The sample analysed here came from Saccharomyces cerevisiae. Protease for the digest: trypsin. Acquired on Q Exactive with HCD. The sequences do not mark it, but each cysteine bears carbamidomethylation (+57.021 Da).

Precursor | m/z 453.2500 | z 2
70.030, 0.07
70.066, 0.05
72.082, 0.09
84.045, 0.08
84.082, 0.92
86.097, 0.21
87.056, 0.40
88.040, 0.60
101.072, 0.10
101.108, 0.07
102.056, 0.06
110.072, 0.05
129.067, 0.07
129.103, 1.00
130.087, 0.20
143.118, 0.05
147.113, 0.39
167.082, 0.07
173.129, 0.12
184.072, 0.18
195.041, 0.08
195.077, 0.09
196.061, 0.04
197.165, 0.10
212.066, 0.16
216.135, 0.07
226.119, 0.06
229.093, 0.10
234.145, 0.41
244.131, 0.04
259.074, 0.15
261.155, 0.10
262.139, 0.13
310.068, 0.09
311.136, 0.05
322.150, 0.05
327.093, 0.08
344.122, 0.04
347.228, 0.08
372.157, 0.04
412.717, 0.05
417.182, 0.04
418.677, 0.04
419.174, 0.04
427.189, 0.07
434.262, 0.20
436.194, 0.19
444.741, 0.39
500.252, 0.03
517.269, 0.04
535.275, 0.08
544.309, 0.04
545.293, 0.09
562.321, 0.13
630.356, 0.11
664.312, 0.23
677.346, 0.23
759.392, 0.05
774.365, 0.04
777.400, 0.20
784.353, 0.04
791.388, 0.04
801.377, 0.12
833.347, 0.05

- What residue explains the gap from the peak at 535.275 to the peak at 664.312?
  The gap equals 129.037 and corresponds to glutamate (E), which has a residue mass of 129.043.

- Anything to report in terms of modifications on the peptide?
  No, none.

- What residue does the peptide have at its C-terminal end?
  Lysine, K.

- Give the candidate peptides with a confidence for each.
  KIESSVDK
Estimated confidence: very strong, 99%
Alternatives: none found

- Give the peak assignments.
  72.082 = Imm-V, 84.045 = Imm-E-H2O, 84.082 = Imm-K-NH3, 86.097 = Imm-L/I, 88.040 = Imm-D, 101.108 = a1, 102.056 = Imm-E, 129.103 = y1-H2O, 130.087 = y1-NH3, 147.113 = y1, 244.131 = y2-H2O, 262.139 = y2, 444.741 = precursor-NH3²⁺, 517.269 = y5-H2O, 535.275 = y5, 545.293 = b5, 664.312 = y6, 759.392 = b7, 777.400 = y7
Probable co-eluting peptide: NNDQSLSK (2+, m/z 453.22): 229.093 = b2, 234.145 = y2, 344.122 = b3, 347.228 = y3, 434.262 = y4, 562.321 = y5, 677.346 = y6, 791.388 = y7